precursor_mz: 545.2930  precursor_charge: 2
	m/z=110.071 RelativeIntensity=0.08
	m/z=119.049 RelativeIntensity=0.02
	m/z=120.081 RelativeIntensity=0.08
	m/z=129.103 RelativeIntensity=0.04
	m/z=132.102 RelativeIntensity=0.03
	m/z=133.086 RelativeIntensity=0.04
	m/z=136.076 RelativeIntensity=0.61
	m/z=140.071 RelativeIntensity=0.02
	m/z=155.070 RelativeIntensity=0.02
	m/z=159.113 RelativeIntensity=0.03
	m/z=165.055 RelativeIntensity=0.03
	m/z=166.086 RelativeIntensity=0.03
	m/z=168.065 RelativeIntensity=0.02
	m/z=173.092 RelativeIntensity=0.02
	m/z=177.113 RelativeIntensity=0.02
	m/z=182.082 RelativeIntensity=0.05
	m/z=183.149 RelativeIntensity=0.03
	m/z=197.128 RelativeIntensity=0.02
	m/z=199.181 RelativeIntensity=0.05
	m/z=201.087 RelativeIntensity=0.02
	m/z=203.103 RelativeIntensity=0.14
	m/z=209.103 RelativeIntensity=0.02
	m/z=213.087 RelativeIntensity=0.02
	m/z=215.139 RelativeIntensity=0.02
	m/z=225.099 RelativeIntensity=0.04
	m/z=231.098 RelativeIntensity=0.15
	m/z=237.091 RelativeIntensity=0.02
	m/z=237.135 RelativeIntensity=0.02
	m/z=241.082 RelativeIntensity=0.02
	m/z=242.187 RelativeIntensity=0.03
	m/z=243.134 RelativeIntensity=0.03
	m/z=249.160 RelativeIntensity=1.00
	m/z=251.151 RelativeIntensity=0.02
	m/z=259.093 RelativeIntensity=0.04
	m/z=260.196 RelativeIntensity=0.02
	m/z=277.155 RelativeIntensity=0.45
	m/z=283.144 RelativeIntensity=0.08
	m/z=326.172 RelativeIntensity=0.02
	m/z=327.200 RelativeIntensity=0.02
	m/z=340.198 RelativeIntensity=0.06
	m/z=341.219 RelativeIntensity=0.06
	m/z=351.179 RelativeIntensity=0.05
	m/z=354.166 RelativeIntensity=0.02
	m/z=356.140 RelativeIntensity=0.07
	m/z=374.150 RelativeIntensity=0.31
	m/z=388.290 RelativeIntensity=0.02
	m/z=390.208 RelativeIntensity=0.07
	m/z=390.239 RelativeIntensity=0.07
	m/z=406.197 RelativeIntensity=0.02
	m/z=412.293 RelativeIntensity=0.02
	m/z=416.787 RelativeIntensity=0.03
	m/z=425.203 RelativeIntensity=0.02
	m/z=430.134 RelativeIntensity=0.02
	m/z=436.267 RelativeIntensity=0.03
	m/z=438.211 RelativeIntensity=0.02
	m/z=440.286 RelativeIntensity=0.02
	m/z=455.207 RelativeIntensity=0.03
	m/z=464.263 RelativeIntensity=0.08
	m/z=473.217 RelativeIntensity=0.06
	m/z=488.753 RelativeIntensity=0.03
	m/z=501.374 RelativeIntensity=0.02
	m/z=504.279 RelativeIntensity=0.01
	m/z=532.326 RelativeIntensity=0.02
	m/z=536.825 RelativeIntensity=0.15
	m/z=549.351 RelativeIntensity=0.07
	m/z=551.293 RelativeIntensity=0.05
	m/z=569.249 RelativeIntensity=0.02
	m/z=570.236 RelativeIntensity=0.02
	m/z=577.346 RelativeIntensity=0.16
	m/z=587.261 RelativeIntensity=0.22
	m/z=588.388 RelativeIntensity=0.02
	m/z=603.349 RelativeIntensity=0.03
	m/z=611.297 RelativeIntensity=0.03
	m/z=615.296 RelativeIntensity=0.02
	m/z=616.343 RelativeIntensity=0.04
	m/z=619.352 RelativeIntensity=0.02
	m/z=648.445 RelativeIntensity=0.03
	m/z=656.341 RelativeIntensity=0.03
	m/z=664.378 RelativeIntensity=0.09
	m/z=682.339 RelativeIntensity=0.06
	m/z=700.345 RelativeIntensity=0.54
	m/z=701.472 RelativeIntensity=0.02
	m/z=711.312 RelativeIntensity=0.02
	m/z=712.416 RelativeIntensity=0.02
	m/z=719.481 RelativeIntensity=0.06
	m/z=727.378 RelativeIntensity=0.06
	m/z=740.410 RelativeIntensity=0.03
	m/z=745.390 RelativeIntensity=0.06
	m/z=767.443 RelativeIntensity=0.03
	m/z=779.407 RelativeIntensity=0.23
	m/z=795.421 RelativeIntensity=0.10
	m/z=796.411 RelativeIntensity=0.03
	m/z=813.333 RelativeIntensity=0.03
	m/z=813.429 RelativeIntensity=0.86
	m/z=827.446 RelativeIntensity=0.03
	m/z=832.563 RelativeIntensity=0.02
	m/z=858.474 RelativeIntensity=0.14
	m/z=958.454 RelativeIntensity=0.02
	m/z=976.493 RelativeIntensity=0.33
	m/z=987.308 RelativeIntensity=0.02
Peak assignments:
m/z 237.091: y(2)
m/z 374.150: y(3)
m/z 473.217: y(4)
m/z 587.261: y(5)
m/z 700.345: y(6)
m/z 813.429: y(7)
m/z 976.493: y(8)
m/z 488.753: y(8)^2
m/z 277.155: b(2)
m/z 390.239: b(3)
m/z 356.140: y(3)-18
m/z 455.207: y(4)-18
m/z 569.249: y(5)-18
m/z 570.236: y(5)-17
m/z 682.339: y(6)-18
m/z 795.421: y(7)-18
m/z 249.160: a(2)
m/z 225.099: int HS
m/z 237.135: int VH
m/z 327.200: int INV
m/z 341.219: int IIN
m/z 351.179: int NVH
m/z 438.211: int NVHS
m/z 440.286: int IINV
m/z 464.263: int INVH
m/z 504.279: int YIIN
m/z 110.071: immonium H
m/z 136.076: immonium Y
Interpretation: IYIINVHSM (99%)
Formula: C50H80N12O13S
Calculated mass: 1088.5689 Da
Source protein: DENN domain-containing protein 3 (DENND3, A2RUS2)
Protein positions: 968-976
Species: Homo sapiens
Precursor neutral mass: 1088.571 Da
Residues the ladder does not order: S8-M9
Probably mixed in: EEIAFLKKL, 2+, precursor 545.83. Ions: y(1) 132.102, b(2) 259.093, y(2) 260.196, y(3) 388.290, y(4) 501.374, y(5) 648.445, y(6) 719.481, y(7) 832.563

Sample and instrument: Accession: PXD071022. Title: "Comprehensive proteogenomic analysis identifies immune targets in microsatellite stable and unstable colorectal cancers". The material is from Homo sapiens. Experimental condition: material: primary tumor tissue (large intestine); clinical group: colorectal adenocarcinoma; extract: HLA class I peptides (W6/32 immunoprecipitation). A protease was not used on the sample before the peptides were measured. The experiment used Orbitrap Ascend as its mass spectrometer.